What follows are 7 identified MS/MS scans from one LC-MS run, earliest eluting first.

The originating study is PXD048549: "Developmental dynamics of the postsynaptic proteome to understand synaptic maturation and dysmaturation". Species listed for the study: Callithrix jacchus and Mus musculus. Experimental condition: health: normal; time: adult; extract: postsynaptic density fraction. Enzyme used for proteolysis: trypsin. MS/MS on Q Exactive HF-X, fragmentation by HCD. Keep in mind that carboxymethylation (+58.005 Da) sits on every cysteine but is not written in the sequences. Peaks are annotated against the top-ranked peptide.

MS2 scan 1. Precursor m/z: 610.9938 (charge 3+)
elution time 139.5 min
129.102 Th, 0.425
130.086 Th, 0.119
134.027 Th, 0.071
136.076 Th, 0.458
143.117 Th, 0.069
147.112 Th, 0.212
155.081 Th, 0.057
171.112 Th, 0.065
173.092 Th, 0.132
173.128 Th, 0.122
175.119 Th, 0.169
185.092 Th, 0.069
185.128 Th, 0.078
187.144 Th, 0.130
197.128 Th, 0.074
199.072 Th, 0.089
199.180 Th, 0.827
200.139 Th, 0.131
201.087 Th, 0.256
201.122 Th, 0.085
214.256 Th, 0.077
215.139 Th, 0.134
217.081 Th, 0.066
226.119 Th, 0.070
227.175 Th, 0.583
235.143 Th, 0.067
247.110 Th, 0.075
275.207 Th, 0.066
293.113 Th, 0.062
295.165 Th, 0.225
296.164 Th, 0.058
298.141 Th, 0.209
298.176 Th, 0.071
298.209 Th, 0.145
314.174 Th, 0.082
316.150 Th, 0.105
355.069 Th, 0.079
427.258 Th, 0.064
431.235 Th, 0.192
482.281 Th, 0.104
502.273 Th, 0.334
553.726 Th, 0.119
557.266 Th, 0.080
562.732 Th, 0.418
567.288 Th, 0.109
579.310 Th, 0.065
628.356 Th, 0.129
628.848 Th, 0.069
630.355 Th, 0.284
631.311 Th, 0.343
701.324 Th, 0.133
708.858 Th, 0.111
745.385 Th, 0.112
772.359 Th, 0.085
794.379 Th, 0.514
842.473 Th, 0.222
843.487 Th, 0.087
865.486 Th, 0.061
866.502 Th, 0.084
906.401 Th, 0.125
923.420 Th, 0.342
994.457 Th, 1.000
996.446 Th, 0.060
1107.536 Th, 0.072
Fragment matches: y1-H2O = 129.102, y8 = 842.473, y1 = 147.112, b2 = 215.139, y2-H2O = 200.139, a2 = 187.144, y12^2 = 628.356, y1-NH3 = 130.086, y13^2 = 708.858, y2-NH3 = 201.122, b2-H2O = 197.128, b3-H2O = 298.176
Call: LTTVCPTSKPQTQGLAK
Match probability: 0.90
Modified residues: only the fixed ones | Chemical formula: C78H135N21O27S | Share of listed intensity explained: 17% | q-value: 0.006 | Order not shown by the fragments: L1-T2, T3-V4, P6-K9, P10-A16
Likely co-fragmented peptide: LLAEYEAGQAR (2+, m/z 610.82): y1 = 175.119, b2 = 227.175, b4 = 427.258, y4 = 431.235, y5 = 502.273, y6 = 631.311, y7 = 794.379, y8 = 923.420, y9 = 994.457, y10 = 1107.536

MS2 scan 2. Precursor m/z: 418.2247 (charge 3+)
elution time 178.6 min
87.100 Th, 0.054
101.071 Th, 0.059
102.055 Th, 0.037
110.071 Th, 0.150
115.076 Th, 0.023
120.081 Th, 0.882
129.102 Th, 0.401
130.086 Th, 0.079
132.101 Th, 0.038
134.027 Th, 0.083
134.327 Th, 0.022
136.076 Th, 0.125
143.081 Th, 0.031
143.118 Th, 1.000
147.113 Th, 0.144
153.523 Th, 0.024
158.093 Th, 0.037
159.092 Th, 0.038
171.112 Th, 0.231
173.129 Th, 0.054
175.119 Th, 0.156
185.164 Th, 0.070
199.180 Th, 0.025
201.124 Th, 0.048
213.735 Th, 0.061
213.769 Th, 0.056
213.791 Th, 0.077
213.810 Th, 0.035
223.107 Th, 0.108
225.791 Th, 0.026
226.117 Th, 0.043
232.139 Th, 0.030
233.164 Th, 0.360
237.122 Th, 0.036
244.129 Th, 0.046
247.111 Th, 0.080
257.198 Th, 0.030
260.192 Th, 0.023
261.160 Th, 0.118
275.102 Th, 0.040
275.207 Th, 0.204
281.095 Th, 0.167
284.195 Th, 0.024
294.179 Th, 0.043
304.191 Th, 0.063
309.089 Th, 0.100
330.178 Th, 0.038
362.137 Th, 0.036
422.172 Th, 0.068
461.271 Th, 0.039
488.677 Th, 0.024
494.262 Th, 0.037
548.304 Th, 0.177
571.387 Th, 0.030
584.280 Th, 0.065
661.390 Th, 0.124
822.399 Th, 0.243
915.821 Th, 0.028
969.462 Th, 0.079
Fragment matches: a2 = 143.118, imm F = 120.081, y1-H2O = 129.102, int(IF-CO) = 233.164, y7 = 822.399, b2 = 171.112, y2 = 275.207, y5 = 548.304, int(FC-CO) = 281.095, y1 = 147.113, y6 = 661.390, int(IF) = 261.160, int(FC) = 309.089, y1-NH3 = 130.086, y8 = 969.462, int(IFC) = 422.172, int(LS-CO) = 173.129, int(LS) = 201.124, int(DK) = 244.129, y4 = 461.271, int(CLS) = 362.137, y2-H2O = 257.198, b3 = 284.195
Call: AVIFCLSADKK
Match probability: 0.99
Modified residues: only the fixed ones | Chemical formula: C56H93N13O17S | Share of listed intensity explained: 71% | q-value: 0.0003 | Order not shown by the fragments: A1-V2, A8-D9

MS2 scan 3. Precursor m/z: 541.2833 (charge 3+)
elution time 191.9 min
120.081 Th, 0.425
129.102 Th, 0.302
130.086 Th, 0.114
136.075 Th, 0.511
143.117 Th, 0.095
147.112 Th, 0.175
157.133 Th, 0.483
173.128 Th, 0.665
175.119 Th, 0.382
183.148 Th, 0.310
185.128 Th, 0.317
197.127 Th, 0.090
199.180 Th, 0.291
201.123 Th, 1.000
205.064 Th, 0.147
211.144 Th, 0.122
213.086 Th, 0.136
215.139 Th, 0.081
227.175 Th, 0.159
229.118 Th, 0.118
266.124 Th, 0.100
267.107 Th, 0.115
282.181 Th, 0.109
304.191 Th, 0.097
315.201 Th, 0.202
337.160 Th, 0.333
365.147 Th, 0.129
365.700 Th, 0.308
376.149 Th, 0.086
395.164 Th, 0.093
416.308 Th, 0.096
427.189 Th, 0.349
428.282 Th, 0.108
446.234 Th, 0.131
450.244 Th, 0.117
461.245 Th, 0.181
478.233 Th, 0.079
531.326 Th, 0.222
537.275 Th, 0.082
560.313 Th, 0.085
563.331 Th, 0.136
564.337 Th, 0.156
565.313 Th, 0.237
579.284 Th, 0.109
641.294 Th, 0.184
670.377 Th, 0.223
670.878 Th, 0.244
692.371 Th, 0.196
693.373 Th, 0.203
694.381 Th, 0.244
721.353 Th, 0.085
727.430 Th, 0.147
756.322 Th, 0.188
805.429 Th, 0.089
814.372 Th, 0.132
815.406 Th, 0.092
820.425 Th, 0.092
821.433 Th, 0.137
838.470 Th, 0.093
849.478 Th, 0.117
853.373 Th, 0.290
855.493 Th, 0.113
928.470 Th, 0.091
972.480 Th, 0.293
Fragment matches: b2 = 201.123, a2 = 173.128, int(AQH) = 337.160, b7-NH3^2 = 365.700, y1-H2O = 129.102, y10 = 972.480, y1 = 147.112, y1-NH3 = 130.086, y7 = 721.353, b5 = 537.275, y10-NH3^2 = 478.233
Call: SLAQHIPGPGSIEGMK
Match probability: 0.90
Modified residues: none | Chemical formula: C70H116N20O22S | Share of listed intensity explained: 27% | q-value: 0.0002 | Order not shown by the fragments: S1-L2, A3-H5, P7-P9, G10-M15
Likely co-fragmented peptide: LAAGHELQPLAIVDQRPSSR (4+, m/z 540.30): y1 = 175.119, b2 = 185.128, y4 = 446.234, b5 = 450.244, b6 = 579.284, b7 = 692.371, b8 = 820.425

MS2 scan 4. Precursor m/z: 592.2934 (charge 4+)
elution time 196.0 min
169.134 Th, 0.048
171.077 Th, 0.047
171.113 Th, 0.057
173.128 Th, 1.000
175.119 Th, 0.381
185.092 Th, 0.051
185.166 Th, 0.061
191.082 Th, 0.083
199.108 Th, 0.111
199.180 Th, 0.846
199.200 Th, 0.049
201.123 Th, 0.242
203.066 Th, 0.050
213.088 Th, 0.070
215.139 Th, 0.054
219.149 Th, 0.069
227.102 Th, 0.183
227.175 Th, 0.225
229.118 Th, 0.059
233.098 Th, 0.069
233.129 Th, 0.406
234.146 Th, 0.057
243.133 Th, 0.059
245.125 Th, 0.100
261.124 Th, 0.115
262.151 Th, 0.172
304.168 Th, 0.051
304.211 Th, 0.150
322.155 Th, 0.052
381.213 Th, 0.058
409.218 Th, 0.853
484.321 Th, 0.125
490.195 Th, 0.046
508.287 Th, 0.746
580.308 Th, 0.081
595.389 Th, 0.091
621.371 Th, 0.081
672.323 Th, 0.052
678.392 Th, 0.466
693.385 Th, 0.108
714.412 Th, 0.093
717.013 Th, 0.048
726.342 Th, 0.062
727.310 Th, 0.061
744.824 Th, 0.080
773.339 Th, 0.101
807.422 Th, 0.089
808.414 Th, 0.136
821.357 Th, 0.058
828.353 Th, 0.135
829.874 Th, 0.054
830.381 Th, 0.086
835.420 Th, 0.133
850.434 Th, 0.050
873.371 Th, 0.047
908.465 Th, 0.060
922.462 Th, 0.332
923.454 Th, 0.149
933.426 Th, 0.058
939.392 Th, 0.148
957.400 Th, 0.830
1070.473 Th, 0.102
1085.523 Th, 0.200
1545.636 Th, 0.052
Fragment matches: a2 = 173.128, y3 = 409.218, y4 = 508.287, y6 = 678.392, y1 = 175.119, b2 = 201.123, y2 = 262.151, y2-NH3 = 245.125, y5 = 621.371, int(PELDRD) = 726.342, b12^2 = 672.323
Call: SLPELDRDKSDSDTEGLVFSR
Match probability: 0.90
Modified residues: none | Chemical formula: C99H160N28O39 | Share of listed intensity explained: 39% | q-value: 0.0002 | Order not shown by the fragments: S1-L2, P3-S12, D13-E15

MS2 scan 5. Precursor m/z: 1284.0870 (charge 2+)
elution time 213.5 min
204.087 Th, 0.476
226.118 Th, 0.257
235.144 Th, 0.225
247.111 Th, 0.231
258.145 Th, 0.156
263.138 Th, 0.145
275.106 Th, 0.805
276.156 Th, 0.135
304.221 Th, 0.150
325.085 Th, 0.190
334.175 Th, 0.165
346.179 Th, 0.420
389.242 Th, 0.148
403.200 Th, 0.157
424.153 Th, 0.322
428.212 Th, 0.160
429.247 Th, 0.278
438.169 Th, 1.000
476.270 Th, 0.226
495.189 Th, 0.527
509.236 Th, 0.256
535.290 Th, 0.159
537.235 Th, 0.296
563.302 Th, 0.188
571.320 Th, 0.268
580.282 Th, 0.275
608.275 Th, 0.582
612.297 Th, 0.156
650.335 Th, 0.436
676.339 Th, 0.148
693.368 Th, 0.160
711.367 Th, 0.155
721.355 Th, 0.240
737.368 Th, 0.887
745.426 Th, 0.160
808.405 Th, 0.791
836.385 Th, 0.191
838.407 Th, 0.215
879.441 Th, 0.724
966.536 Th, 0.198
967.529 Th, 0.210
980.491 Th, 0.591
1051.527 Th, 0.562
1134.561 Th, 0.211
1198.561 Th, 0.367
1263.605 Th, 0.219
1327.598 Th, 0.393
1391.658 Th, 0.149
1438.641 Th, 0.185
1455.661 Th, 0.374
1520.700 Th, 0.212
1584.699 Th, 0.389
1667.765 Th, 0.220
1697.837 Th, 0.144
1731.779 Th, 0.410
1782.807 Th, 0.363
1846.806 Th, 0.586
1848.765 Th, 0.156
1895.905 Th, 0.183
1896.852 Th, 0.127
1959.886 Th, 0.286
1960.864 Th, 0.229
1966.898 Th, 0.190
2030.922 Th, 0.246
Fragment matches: b3 = 438.169, y7 = 737.368, b2 = 275.106, y8 = 808.405, y9 = 879.441, y10 = 980.491, y17 = 1846.806, b5 = 608.275, y11 = 1051.527, int(CYVA) = 495.189, y6 = 650.335, y16 = 1731.779, y13 = 1327.598, y15 = 1584.699, y14 = 1455.661, y12 = 1198.561, y17-CH4SO = 1782.807, int(CYV) = 424.153, b4 = 537.235, y18 = 1959.886, a5 = 580.282, y19 = 2030.922, b6 = 721.355, a2 = 247.111, y4 = 476.270, int(YV-CO) = 235.144, y16-CH4SO = 1667.765, y13-CH4SO = 1263.605, y15-CH4SO = 1520.700, y12-CH4SO = 1134.561, b7 = 836.385, int(CY) = 325.085, y5 = 563.302, y14-NH3 = 1438.641, int(YVA) = 334.175, a6 = 693.368, y2-H2O = 258.145, y14-CH4SO = 1391.658, y3 = 389.242, int(YV) = 263.138, y2 = 276.156
Call: LCYVALDFEQEM[Oxidation]ATAASSSSLEK
Match probability: 0.99
Modified residues: oxidation on M12 | Chemical formula: C109H171N25O42S2 | Share of listed intensity explained: 75% | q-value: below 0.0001 | Order not shown by the fragments: L1-C2, E22-K23

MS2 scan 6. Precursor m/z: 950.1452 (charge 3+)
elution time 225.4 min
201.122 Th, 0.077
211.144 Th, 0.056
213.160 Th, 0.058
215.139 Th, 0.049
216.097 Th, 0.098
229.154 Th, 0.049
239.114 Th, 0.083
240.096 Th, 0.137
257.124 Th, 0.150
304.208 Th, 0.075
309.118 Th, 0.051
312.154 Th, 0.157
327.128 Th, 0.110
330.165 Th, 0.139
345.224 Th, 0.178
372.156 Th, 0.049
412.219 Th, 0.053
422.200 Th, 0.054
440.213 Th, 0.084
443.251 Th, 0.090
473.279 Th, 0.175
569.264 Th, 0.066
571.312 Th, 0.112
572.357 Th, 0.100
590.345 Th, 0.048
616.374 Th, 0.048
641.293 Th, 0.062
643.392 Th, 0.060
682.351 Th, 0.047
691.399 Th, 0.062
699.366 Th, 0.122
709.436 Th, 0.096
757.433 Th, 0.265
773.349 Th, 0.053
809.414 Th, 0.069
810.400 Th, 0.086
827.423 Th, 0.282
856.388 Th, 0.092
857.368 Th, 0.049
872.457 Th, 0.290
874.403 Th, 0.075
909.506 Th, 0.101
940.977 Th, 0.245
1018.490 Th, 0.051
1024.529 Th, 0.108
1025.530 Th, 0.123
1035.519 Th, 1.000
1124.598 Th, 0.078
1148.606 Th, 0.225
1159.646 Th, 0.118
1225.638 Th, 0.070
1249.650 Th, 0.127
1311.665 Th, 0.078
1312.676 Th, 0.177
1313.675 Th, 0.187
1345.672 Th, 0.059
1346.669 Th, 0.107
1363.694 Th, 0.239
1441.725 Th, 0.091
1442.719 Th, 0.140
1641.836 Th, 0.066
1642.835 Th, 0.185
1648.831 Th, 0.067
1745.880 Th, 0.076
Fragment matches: y9 = 1035.519, y8 = 872.457, b7 = 827.423, y7 = 757.433, y12 = 1363.694, y10 = 1148.606, y3 = 345.224, y4 = 473.279, b3-H2O = 312.154, int(QQ) = 257.124, b3 = 330.165, y11 = 1249.650, b6 = 699.366, b5 = 571.312, y12-NH3 = 1346.669, y5 = 572.357, int(NT) = 216.097, b4 = 443.251, b7-NH3 = 810.400, b2 = 201.122, b7-H2O = 809.414, y6 = 643.392, y12-H2O = 1345.672, int(PL) = 211.144, y9-NH3 = 1018.490, int(PLC) = 372.156, int(TI) = 215.139, y12^2 = 682.351
Call: VTELQQQPLCTSVNTIYDNAVQGLR
Match probability: 0.99
Modified residues: only the fixed ones | Chemical formula: C121H198N34O43S | Share of listed intensity explained: 57% | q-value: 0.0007 | Order not shown by the fragments: V1-T2, P8-V13, G23-R25

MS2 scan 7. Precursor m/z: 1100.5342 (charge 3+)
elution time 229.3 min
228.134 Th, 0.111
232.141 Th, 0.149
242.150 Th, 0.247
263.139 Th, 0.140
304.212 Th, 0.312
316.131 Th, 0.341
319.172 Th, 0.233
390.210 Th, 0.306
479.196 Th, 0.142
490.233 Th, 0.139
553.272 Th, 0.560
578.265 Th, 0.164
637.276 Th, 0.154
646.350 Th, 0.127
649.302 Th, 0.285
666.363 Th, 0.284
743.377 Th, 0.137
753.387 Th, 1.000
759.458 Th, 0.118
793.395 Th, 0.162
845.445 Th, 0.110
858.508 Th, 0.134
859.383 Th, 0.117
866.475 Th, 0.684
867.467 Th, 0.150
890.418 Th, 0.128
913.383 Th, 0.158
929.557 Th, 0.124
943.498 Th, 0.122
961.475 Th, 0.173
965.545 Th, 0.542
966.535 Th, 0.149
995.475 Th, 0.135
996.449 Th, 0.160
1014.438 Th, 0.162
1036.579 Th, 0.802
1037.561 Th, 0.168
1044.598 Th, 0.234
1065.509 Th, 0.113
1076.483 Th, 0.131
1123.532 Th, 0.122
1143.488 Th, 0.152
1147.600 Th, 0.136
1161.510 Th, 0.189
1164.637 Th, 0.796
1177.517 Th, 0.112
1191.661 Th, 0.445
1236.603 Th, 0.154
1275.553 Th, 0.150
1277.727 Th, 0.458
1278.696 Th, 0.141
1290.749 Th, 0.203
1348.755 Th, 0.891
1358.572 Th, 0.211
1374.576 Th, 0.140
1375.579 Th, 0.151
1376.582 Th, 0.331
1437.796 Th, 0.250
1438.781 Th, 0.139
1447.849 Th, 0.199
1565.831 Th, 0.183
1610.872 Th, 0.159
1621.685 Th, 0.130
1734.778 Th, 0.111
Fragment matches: y11 = 1191.661, y13 = 1437.796, y10 = 1044.598, y12 = 1290.749, y14 = 1565.831, b17-H2O^2 = 996.449, b12-H2O = 1375.579, b6 = 743.377, b9 = 1076.483, b14 = 1621.685, y9 = 929.557, y7 = 759.458, b15-NH3^2 = 859.383, b10 = 1177.517, b15 = 1734.778
Call: EIYTHVTCATDTNNIQFVFDAVTDVIIAK
Match probability: 0.90
Modified residues: only the fixed ones | Chemical formula: C147H227N35O49S | Share of listed intensity explained: 17% | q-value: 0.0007 | Order not shown by the fragments: E1-V6, T7-A9, D11-N14, A21-V22, T23-K29